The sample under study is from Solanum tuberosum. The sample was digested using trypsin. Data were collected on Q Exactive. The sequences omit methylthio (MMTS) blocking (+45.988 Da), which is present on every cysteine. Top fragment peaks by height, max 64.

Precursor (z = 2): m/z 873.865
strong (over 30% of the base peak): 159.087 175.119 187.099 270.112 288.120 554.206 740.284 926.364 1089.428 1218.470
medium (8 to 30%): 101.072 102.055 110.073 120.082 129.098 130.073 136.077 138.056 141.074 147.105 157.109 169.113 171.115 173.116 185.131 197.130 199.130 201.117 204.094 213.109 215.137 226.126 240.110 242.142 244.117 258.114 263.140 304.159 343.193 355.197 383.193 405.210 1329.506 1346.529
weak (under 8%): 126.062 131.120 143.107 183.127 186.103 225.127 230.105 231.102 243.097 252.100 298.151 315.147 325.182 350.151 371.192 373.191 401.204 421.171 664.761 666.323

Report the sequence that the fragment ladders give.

The precursor, m/z 873.865 with charge state 2+, has neutral mass 1745.715 Da.

Here is the y series, read from the C-terminus and starting from water plus a proton (19.018):
y1 175.119: +156.101 = R
y2 304.159: +129.040 = E
y3 405.210: +101.051 = T
y4 554.206: +148.996 = C(+45.99)
y5 740.284: +186.078 = W
y6 926.364: +186.080 = W
y7 1089.428: +163.064 = Y
y8 1218.470: +129.042 = E
y9 1346.529: +128.059 = Q
What remains between the final y ion and the whole peptide (MH+)? 400.19 = a gap (residues unknown)

b series from the N-terminal end, starting value H+ (1.007):
b ion 288.120: +287.113 = a mass that would fit T + W
b ion 401.204: +113.084 = L/I

That gives [287.113]LQEYWWCTER; these steps do not settle the rest. Mass does not tell L from I, so L stands for either.

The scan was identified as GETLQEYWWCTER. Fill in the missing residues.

287.113: GET, 287.112 by calculation
Whole peptide: calculated 1745.718 Da, measured 1745.715.

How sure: 0.99
What each peak is: y1 175.119, y2 304.159, y3 405.210, y4 554.206, y5 740.284, y6 926.364, y7 1089.428, y8 1218.470, y9 1346.529, b3 288.120, b4 401.204, y1-H2O 157.109, y9-NH3 1329.506, y9-H2O++ 664.761, b3-H2O 270.112, b4-H2O 383.193, internal-TL-H2O 197.130, internal-TL 215.137, internal-YW 350.151, internal-LQE 371.192, internal-QEY 421.171, immonium Q 101.072, immonium E 102.055, immonium Y 136.077